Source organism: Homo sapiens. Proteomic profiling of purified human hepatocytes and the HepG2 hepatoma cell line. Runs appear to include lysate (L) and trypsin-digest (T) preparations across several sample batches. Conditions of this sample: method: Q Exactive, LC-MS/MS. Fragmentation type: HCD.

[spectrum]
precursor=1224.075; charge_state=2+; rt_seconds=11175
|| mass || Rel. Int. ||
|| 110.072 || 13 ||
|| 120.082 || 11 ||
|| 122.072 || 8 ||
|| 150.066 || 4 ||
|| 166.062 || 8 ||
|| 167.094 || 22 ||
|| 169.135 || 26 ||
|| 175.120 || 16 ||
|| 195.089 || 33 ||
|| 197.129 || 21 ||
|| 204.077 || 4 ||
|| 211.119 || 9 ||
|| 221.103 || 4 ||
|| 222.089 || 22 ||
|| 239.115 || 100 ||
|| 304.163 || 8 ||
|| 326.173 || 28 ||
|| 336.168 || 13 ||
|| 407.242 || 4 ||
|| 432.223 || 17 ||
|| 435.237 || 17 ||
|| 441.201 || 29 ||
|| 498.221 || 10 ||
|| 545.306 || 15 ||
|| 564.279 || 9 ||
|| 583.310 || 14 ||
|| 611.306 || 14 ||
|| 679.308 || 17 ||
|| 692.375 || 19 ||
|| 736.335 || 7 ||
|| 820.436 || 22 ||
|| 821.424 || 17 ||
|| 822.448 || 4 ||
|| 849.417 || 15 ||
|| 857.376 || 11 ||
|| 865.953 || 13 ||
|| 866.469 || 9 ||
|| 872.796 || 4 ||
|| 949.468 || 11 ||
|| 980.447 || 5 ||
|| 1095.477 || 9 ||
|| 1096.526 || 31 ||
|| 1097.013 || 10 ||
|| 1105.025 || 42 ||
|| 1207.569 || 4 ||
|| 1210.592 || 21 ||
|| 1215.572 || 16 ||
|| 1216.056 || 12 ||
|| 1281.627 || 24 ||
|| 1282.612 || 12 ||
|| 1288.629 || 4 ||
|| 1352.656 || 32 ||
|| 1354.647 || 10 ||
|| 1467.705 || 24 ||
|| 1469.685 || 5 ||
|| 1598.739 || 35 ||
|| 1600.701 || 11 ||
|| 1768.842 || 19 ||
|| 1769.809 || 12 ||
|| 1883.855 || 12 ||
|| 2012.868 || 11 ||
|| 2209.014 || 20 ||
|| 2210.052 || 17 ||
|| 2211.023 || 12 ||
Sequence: THPVEDGIMDAANFEQFLQER
Certainty: firm
Modifications: none; Theoretical neutral mass: 2446.1223 Da; Species: Homo sapiens; Precursor neutral mass: 2446.135 Da; Order taken from the database: T1-H2
Peak identities: 110.072 -> imm(H), 120.082 -> imm(F), 169.135 -> int PV-CO, 175.120 -> y1, 197.129 -> int PV, 211.119 -> a2, 221.103 -> b2-H2O, 239.115 -> b2, 304.163 -> y2, 326.173 -> int PVE, 336.168 -> b3, 407.242 -> a4, 432.223 -> y3, 435.237 -> b4, 441.201 -> int PVED, 498.221 -> int PVEDG, 545.306 -> y4, 564.279 -> b5, 611.306 -> int PVEDGI, 679.308 -> b6, 692.375 -> y5, 736.335 -> b7, 820.436 -> y6, 821.424 -> a8, 849.417 -> b8, 949.468 -> y7, 980.447 -> b9, 1095.477 -> b10, 1096.526 -> y8, 1105.025 -> y19²⁺, 1210.592 -> y9, 1215.572 -> precursor-NH3²⁺, 1281.627 -> y10, 1352.656 -> y11, 1467.705 -> y12, 1598.739 -> y13, 1768.842 -> y15, 1883.855 -> y16, 2012.868 -> y17, 2209.014 -> y19